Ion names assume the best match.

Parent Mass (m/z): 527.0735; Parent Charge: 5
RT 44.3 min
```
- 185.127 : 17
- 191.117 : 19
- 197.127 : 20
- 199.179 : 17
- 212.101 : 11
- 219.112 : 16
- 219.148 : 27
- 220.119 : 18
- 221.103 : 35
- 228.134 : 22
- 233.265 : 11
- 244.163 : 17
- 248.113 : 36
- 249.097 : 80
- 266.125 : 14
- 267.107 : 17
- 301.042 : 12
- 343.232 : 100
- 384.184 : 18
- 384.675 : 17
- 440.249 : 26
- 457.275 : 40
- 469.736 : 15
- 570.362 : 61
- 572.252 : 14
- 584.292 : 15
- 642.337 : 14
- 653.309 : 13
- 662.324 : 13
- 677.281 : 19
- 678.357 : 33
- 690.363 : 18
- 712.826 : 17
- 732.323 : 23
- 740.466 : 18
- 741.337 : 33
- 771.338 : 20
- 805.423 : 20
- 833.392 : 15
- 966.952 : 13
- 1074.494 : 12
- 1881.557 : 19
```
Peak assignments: 343.232: y3 | 457.275: y4 | 570.362: y5 | 740.466: y7 | 266.125: b2 | 440.249: y4-NH3 | 248.113: b2-H2O | 249.097: b2-NH3 | 384.184: b7-H2O(2+) | 384.675: b7-NH3(2+) | 584.292: b11-H2O(2+) | 653.309: b12-NH3(2+) | 197.127: int(PV) | 228.134: int(LN) | 267.107: int(HE)
Candidate peptides:
#1 QHPEVHGVAMVHHETTTGLLNPVK (confidence 60%)

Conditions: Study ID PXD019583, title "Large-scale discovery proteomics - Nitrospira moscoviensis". Organism(s): Nitrospira moscoviensis. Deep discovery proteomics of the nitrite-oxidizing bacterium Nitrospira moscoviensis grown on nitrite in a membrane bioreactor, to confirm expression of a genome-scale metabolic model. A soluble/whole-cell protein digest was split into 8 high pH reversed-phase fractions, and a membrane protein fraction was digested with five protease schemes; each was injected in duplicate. Recorded for this sample: run type: fraction series; strain: M-1; genome: NZ_CP011801.1; material: cells; medium: NOB mineral salts medium with nitrite; setting: membrane bioreactor, steady state; extract: soluble protein fraction, high pH reversed-phase fractionated; fraction: high pH fraction 6. The protease used was trypsin. For these measurements the instrument was Q Exactive.